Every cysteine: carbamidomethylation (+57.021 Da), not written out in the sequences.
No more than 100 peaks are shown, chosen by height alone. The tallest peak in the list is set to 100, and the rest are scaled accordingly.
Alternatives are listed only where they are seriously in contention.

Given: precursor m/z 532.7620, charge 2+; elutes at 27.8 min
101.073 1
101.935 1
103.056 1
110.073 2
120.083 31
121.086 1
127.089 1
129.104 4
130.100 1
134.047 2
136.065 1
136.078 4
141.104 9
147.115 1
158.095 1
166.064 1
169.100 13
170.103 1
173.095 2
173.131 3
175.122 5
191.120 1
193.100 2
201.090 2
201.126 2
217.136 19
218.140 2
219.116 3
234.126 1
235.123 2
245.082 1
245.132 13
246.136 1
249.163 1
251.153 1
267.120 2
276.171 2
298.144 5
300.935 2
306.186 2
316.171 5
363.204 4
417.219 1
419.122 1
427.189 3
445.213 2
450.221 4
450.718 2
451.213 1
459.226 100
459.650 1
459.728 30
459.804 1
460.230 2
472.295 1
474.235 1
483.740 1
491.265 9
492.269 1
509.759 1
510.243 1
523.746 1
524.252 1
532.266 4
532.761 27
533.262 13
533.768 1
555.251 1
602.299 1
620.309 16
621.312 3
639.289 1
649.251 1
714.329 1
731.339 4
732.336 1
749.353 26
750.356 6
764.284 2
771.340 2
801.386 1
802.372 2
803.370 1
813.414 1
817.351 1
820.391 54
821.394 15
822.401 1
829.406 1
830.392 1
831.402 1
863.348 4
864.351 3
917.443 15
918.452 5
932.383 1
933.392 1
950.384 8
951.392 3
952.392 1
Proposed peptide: FPAEEQSTR, very high, 99%
Calculated mass: 1063.4934 Da
Intensity explained: 84%
Bonds covered: 8 of 8
Protein match: DNA ligase (ligA, A0A1D2LXL3)
Position in protein: 307-315
Neutral mass: 1063.509 Da
Assigned peaks:
immonium Q	101.07
immonium F	120.08
immonium F iso1	121.09
int PA-CO	141.10
y1-NH3	158.10
int PA	169.10
int PA iso1	170.10
int AE-CO	173.10
y1	175.12
int AE	201.09
a2	217.14
a2 iso1	218.14
b2	245.13
b2 iso1	246.14
y2	276.17
int PAE	298.14
b3	316.17
y3	363.20
a4	417.22
int PAEE	427.19
b4	445.21
y8-H2O^2	450.22
y8^2	459.23
y8^2 iso1	459.73
y8^2 iso2	460.23
y4-NH3	474.24
y4	491.27
y4 iso1	492.27
parent-NH3^2	524.25
parent^2	532.76
parent^2 iso1	533.26
parent^2 iso2	533.77
int PAEEQ	555.25
y5-H2O	602.30
y5	620.31
y5 iso1	621.31
y6-H2O	731.34
y6-H2O iso1	732.34
y6	749.35
y6 iso1	750.36
b7-H2O	771.34
y7	820.39
y7 iso1	821.39
y7 iso2	822.40
y8	917.44
y8 iso1	918.45

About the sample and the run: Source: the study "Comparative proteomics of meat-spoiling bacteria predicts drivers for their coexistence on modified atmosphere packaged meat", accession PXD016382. The sample: material: bacterial cells; medium: meat simulation medium; time: exponential growth phase. Protease for the digest: trypsin. The instrument was Q Exactive HF-X, and the fragmentation method was HCD.